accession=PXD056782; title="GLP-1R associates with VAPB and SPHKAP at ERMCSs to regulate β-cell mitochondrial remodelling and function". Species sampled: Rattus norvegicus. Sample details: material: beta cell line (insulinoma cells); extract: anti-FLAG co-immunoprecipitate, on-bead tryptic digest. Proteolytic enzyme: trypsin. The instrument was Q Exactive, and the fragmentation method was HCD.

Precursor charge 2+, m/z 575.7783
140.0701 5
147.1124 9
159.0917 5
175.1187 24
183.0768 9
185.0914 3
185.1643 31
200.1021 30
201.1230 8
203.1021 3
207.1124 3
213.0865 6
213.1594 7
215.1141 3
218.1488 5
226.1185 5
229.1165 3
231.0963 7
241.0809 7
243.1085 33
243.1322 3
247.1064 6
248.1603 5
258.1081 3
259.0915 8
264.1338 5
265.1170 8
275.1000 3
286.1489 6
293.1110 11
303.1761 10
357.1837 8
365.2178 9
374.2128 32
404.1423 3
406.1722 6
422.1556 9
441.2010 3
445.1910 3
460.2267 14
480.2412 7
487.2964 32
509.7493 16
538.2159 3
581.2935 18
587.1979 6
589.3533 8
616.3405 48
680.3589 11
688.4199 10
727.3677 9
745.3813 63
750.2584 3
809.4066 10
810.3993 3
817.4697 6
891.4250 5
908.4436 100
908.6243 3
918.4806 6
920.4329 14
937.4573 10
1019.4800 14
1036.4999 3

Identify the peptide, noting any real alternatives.
* [Carbamyl]-AQYEEIAQR (90%)

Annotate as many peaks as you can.
175.1187 is y1, 200.1021 is int(AQ), 215.1141 is a2, 231.0963 is int(EE-CO), 241.0809 is int(EE-H2O), 243.1085 is b2, 243.1322 is int(EI), 259.0915 is int(EE), 265.1170 is int(YE-CO), 275.1000 is int(YE-H2O), 286.1489 is y2-NH3, 293.1110 is int(YE), 303.1761 is y2, 357.1837 is y3-NH3, 374.2128 is y3, 404.1423 is int(YEE-H2O), 406.1722 is b3, 422.1556 is int(YEE), 487.2964 is y4, 509.7493 is y8-H2O^2+, 616.3405 is y5, 727.3677 is y6-H2O, 745.3813 is y6, 891.4250 is y7-NH3, 908.4436 is y7, 1019.4800 is y8-NH3, 1036.4999 is y8

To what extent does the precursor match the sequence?
Theoretical m/z = 575.7780, thus error = +0.5 ppm.